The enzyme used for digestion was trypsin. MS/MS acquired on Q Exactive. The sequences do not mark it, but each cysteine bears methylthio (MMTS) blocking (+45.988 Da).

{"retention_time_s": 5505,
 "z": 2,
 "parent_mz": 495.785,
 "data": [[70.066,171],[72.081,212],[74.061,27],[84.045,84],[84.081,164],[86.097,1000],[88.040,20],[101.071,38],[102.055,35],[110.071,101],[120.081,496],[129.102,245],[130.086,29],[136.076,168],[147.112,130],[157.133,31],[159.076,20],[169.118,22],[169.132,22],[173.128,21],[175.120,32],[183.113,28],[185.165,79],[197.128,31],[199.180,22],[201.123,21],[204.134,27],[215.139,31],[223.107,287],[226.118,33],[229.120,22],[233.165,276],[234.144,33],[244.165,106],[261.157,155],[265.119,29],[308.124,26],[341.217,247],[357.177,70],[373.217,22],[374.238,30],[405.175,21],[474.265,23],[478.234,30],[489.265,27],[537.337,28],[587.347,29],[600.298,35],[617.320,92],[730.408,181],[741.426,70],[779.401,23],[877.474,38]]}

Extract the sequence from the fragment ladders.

The precursor, m/z 495.785 with charge state 2+, has neutral mass 989.555 Da.

y ions, from the C-terminus, starting at water plus a proton (19.018):
y1 147.112: +128.094 = K
y? 489.265: +342.153 = an unread stretch
y? 877.474: +388.209 = an unread stretch
Beyond the last y ion, up to the whole peptide (MH+): 113.09 = L/I

b series | from N-terminus | start H+ (1.007):
b2 261.157: +260.150 = a gap that fits F + L/I (order open)
b3 374.238: +113.081 = L/I
b5 617.320: +243.082 = a gap that fits D + Q, or E + N, or G + W (order open)
b6 730.408: +113.088 = L/I
MH+ minus water minus the last b ion: 242.14 = a gap that fits E + L/I, or K + N (order open)

The complement of y 877.474 lies 147.06 from b 261.157: F
The complement of y 489.265 lies 128.07 from b 374.238: Q
The complement of y 489.265 lies 115.01 from b 617.320: D
The complement of y 147.112 lies 114.05 from b 730.408: N

This spectrum was matched to LFIQDINK, which has a computed mass of 989.555 Da. These steps cannot tell L from I.

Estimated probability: 99%
Interpreted peaks: 84.045 imm(Q-NH3); 84.081 imm(K-NH3); 86.097 imm(L/I); 88.040 imm(D); 101.071 imm(Q); 120.081 imm(F); 129.102 y1-H2O; 130.086 y1-NH3; 147.112 y1; 233.165 a2; 261.157 b2; 357.177 int(IQD); 374.238 b3; 489.265 y4; 600.298 b5-NH3; 617.320 b5; 730.408 b6; 877.474 y7
Looks chimeric with: SYGFPVPPK (2+), giving 244.165 y2; 308.124 b3; 341.217 y3; 537.337 y5; 741.426 y7